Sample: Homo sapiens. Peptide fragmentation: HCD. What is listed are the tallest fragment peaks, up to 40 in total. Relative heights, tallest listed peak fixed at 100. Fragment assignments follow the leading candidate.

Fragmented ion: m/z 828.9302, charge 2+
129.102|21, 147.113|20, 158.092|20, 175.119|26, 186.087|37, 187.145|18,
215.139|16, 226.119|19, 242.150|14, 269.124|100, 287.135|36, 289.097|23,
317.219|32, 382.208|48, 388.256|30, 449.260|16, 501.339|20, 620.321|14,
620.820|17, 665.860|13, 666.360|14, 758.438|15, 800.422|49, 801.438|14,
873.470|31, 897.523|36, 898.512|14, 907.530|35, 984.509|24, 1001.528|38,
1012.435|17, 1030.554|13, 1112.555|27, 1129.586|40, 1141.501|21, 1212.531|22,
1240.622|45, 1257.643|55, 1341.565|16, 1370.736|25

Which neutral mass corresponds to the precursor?
1655.846 Da, i.e. (m/z − 1.00728) × 2.

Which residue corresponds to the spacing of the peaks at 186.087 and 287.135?
Gap of 101.048 observed, consistent with residue mass 101.048 for threonine (T).

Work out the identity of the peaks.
{"y1+ +K": 147.113, "y3+ +GL": 317.219, "y4+ +A": 388.256, "y5+ +L": 501.339, "y7+ +QE": 758.438, "y8+ +D": 873.470, "y9+ +Q": 1001.528, "y10+ +Q": 1129.586, "y11+ +Q": 1257.643, "y12+ +I": 1370.736, "b2+ +NA": 186.087, "b3+ +T": 287.135, "y1-H2O+": 129.102, "y9-NH3+": 984.509, "y10-NH3+": 1112.555, "y11-NH3+": 1240.622, "y11-H2O++": 620.321, "b3-H2O+": 269.124, "b4-H2O+": 382.208, "a2+": 158.092, "internal TI-CO": 187.145, "internal TI": 215.139, "internal IQ": 242.150, "y11-H2O++ 13C": 620.820}

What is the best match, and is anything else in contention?
NATIQQQDQELAGLK [almost certain]

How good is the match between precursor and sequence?
The computed m/z is 828.9312; the error is therefore -1.2 ppm.